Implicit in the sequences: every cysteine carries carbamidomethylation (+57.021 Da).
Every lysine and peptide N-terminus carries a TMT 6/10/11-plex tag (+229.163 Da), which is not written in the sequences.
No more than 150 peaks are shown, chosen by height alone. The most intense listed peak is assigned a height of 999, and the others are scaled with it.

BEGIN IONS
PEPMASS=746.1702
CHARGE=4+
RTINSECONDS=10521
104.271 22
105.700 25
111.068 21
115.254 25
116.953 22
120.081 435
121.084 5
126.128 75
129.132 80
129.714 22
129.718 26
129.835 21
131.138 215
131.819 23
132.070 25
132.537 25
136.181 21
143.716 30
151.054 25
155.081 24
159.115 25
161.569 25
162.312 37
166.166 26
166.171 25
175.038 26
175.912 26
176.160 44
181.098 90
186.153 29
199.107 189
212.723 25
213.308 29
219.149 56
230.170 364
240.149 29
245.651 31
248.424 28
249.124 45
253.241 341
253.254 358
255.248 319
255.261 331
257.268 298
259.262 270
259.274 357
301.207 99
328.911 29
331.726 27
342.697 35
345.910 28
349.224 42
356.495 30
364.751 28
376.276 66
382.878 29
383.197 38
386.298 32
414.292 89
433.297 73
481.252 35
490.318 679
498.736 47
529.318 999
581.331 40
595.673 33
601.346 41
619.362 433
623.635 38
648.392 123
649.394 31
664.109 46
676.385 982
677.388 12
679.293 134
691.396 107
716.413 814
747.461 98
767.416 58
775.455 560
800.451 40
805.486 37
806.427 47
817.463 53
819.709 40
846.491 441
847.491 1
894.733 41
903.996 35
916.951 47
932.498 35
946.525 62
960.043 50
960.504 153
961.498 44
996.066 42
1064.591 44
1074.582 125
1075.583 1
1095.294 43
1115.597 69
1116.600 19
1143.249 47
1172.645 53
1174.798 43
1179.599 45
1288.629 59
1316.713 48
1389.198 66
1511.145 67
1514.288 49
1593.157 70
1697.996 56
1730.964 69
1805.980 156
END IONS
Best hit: ALDFVAPGN(deam)GKFELVFTPEGGK
Match confidence: strong, 95%
Modified residues: deamidation on N9 | Chemical formula: C131[13C]12H220N27[15N]3O38 | Monoisotopic mass: 2980.6518 Da | Precursor mass error: -0.1 ppm | Share of listed intensity explained: 59% | Bonds covered: 15 of 21 | Neutral mass: 2980.652 Da
Identified fragments: 120.081 (imm. F), 121.084 (imm. F+i), 126.128 (reporter), 129.132 (reporter), 131.138 (reporter), 155.081 (int(PG)), 181.098 (int(TP-H2O)), 199.107 (int(TP)), 230.170 (cleaved tag), 249.124 (int(FT)), 301.207 (b1), 376.276 (y1), 386.298 (a2), 414.292 (b2), 433.297 (y2), 490.318 (y3), 529.318 (b3), 601.346 (y4-H2O), 619.362 (y4), 648.392 (a4), 649.394 (a4+i), 676.385 (b4), 677.388 (b4+i), 691.396 (int(GKFE)), 716.413 (y5), 747.461 (a5), 775.455 (b5), 817.463 (y6), 846.491 (b6), 847.491 (b6+i), 946.525 (y7-H2O), 960.043 (b14²⁺), 1115.597 (b9), 1116.600 (b9+i), 1805.980 (b13)

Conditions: The analysed material came from Mytilus galloprovincialis. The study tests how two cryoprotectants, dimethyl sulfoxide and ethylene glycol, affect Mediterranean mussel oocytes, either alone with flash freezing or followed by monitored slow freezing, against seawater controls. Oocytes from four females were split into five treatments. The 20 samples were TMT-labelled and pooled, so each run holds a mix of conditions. Sample conditions: material: oocytes; multiplexed conditions: seawater control, DMSO 1.5 M, ethylene glycol 1.5 M, each cryoprotectant with flash freezing or monitored slow freezing; fraction: 7. The proteins were cleaved with trypsin. Measured on LTQ Orbitrap Elite.